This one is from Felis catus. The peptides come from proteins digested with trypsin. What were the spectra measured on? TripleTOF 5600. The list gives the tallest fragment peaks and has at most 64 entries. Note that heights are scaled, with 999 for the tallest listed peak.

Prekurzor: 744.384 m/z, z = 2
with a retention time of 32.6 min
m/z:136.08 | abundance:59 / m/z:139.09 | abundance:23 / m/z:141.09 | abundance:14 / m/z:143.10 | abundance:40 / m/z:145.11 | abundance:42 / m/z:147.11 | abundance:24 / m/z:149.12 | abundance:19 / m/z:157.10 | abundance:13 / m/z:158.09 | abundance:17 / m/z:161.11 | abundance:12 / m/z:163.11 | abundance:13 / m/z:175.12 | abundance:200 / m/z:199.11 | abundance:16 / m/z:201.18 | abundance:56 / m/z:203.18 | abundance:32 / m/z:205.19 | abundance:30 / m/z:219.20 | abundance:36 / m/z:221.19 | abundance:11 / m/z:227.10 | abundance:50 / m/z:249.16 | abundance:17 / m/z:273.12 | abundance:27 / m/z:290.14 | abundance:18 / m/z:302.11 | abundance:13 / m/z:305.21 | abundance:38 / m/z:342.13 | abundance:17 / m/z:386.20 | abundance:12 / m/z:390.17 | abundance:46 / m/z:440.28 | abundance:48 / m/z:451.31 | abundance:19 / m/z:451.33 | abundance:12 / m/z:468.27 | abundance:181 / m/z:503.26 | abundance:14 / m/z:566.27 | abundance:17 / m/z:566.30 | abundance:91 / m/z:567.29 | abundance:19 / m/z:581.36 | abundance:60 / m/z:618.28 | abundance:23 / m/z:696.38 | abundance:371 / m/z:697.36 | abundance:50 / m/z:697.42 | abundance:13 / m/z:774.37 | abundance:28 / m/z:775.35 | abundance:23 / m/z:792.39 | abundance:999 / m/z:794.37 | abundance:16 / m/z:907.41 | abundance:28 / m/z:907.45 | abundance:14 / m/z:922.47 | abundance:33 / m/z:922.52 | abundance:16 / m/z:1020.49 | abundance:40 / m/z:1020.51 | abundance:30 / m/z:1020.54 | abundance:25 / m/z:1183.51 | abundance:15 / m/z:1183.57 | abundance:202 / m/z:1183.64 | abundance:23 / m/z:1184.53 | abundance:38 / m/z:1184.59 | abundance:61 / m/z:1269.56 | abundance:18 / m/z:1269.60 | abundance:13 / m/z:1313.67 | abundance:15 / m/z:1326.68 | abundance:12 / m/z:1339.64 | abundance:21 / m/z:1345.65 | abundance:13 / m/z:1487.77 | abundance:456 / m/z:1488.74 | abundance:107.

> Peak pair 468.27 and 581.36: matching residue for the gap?
The separation is 113.09, consistent with leucine or isoleucine (L/I) at residue mass 113.08.

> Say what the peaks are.
136.08,immonium Y
158.09,y1-NH3
175.12,y1
199.11,internal PE-CO
227.10,internal PE
273.12,y2-NH3
290.14,y2
305.21,whole tag
386.20,y3-NH3
440.28,a1
468.27,b1
566.30,y4
581.36,b2
618.28,internal PEYID
696.38,b3
774.37,y6-H2O
775.35,y6-NH3
792.39,y6
907.41,y7
922.47,b5
1020.49,y8
1313.67,b8

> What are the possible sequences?
[iTRAQ8plex]-YLDPEYIDR
Probability: 99%
Other possibilities: none found

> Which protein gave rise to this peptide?
Dynactin subunit 3 (DCTN3, A0ABI7XGW3), residues 67 to 75.

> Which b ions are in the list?
b1, b2, b3, b5 and b8.

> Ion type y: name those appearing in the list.
y1, y2, y4, y6, y7 and y8.